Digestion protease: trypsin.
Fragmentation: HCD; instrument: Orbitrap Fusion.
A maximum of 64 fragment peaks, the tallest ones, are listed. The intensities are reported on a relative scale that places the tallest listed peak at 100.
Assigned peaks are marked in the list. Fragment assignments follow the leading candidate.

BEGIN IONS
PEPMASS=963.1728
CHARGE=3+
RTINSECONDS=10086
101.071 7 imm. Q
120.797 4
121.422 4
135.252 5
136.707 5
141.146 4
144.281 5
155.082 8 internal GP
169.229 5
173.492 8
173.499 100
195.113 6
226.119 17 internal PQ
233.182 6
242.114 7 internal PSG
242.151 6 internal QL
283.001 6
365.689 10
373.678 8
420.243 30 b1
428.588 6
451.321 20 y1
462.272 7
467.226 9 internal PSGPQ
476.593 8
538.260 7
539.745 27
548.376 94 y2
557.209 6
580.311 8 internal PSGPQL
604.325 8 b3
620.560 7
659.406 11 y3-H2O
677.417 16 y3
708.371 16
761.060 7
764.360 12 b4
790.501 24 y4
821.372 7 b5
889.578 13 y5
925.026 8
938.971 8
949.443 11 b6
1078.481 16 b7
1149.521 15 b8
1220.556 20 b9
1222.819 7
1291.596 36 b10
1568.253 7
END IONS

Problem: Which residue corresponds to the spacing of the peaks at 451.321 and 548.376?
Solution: A difference of 97.055 is observed; it matches proline (P), residue mass 97.053.

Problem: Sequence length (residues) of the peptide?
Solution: Residues: 22.

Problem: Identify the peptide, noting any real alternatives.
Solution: (+304.21)-DPSC(+57.02)GQEAAAPSGPQLQVLEPK(+304.21)
Conf.: 99%

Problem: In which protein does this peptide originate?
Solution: Apoptotic chromatin condensation inducer in the nucleus (Acin1, Q9JIX8), residues 673 to 694.

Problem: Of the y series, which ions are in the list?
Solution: y1, y2, y3, y4 and y5.

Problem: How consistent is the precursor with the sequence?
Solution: Expected m/z 963.1754; deviation -2.7 ppm.

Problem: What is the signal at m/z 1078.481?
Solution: The ion b7 gives the peak at m/z 1078.481; it corresponds to the first 7 residues (DPSCGQE), charge 1+.